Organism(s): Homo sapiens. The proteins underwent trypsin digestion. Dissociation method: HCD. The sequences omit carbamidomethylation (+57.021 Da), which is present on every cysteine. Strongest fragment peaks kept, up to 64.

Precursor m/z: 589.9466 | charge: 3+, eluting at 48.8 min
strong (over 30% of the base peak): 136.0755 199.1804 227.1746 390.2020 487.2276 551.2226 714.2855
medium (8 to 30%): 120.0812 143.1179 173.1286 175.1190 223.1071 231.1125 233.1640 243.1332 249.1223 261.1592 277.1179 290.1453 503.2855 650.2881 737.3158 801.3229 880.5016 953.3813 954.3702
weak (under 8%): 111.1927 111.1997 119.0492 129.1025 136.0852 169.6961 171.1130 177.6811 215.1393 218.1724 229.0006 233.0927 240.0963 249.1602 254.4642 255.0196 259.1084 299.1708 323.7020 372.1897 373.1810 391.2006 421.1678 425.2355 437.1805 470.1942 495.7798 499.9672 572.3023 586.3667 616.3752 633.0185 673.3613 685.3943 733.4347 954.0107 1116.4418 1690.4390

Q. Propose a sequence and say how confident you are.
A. ILEFLYSTSYNM(+15.99)DR
Conf.: almost certain
Competing matches: none

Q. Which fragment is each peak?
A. 136.0755 is imm Y, 199.1804 is a2, 551.2226 is y4, 390.2020 is int LEF, 227.1746 is b2, 714.2855 is y5, 487.2276 is y4-CH4SO, 175.1190 is y1, 277.1179 is int EF, 249.1223 is int EF-CO, 801.3229 is y6, 120.0812 is imm F, 737.3158 is y6-CH4SO, 503.2855 is b4, 650.2881 is y5-CH4SO, 243.1332 is int LE, 290.1453 is y2, 233.1640 is int FL-CO, 261.1592 is int FL, 372.1897 is int LEF-H2O, 616.3752 is b5, 437.1805 is y3, 215.1393 is int LE-CO, 259.1084 is int EF-H2O, 373.1810 is y3-CH4SO